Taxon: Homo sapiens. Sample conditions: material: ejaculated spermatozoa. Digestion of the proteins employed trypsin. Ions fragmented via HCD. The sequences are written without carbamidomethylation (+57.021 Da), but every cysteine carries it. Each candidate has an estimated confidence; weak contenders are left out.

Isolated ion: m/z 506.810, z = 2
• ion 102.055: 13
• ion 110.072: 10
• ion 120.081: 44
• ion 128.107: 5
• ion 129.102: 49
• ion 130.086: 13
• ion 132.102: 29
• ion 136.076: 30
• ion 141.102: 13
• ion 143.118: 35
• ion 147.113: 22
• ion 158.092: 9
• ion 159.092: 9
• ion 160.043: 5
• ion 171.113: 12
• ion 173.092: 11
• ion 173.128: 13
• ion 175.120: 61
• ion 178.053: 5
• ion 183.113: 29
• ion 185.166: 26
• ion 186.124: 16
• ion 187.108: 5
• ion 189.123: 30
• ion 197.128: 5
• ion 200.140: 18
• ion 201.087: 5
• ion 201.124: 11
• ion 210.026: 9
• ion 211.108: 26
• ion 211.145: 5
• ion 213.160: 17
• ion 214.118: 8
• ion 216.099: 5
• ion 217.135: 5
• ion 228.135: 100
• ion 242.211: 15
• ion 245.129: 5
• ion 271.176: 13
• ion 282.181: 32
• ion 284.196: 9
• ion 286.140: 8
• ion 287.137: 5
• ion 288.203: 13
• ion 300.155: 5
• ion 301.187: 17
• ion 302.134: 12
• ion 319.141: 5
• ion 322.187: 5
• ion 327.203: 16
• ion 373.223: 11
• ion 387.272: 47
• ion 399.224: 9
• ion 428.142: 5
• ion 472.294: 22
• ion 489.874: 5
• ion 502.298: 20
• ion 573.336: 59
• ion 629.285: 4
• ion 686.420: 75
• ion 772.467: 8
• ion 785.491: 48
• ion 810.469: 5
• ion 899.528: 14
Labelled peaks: 158.092: y1-NH3; 175.120: y1; 185.166: int VL-CO; 186.124: int NV-CO; 200.140: a2; 211.108: b2-NH3; 213.160: int VL; 214.118: int NV; 228.135: b2; 271.176: y2-NH3; 284.196: int VLA; 286.140: int AN[Deamidated]V; 288.203: y2; 300.155: int LAN[Deamidated]; 327.203: b3; 387.272: y3; 399.224: int VLAN[Deamidated]; 502.298: y4; 573.336: y5; 686.420: y6; 785.491: y7; 899.528: y8
Assignment: LNVLAN[Deamidated]VIR
Confidence: 0.99
Alternative assignments: nothing close
Molecular formula: C45H81N13O13
Theoretical neutral mass: 1011.6077 Da
Explained intensity: 51%
Cleavages seen: 8 of 8
Observed mass: 1011.605 Da
Residues whose order the peaks leave open: none